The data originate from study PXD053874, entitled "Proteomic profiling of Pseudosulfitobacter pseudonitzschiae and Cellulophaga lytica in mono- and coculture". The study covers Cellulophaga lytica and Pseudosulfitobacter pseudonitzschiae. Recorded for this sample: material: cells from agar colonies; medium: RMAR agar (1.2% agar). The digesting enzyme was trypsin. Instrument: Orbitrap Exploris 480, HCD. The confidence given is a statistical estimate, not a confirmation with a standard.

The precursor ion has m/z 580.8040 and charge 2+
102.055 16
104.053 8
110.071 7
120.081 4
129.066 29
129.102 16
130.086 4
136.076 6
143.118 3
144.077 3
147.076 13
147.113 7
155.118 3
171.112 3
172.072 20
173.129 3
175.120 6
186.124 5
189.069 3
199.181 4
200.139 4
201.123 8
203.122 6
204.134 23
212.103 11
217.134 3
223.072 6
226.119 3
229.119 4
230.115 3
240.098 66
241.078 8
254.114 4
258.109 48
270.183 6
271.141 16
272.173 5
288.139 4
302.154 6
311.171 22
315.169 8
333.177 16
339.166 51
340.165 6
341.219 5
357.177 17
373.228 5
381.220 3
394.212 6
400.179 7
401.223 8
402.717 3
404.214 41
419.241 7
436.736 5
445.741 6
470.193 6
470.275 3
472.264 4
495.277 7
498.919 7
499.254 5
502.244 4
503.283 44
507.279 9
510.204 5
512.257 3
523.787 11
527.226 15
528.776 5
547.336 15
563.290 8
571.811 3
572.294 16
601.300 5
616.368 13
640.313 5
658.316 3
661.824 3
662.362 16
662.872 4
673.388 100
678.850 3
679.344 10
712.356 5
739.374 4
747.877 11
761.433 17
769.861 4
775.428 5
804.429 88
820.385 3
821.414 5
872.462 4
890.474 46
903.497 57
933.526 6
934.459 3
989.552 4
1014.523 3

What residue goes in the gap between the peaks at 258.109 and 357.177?
A difference of 99.068 is observed; it matches valine (V), residue mass 99.068.

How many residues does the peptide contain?
11 residues in total.

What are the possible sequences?
1) EQVMGIVAEGK | 0.99

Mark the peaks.
y1 +K	147.113
y2 +G	204.134
y3 +E	333.177
y4 +A	404.214
y5 +V	503.283
y6 +I	616.368
y7 +G	673.388
y8 +M	804.429
y8(2+)	402.717
y9 +V	903.497
b2 +EQ	258.109
b3 +V	357.177
b6 +MGI	658.316
y1-H2O	129.102
y1-NH3	130.086
y2-H2O	186.124
y3-H2O	315.169
y10-NH3	1014.523
y10-H2O(2+)	507.279
b2-H2O	240.098
b3-H2O	339.166
b5-H2O	527.226
b6-H2O	640.313
b7-H2O	739.374
a1	102.055
a2	230.115
parent-NH3(2+)	572.294
int GI-CO	143.118
int GI	171.112
int MG	189.069
int GIV	270.183
int VMG	288.139
int MGI	302.154
int GIVA	341.219
int VMGI	401.223
immonium M	104.053

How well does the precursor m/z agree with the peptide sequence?
With a calculated m/z of 580.8026, the error comes to +2.4 ppm.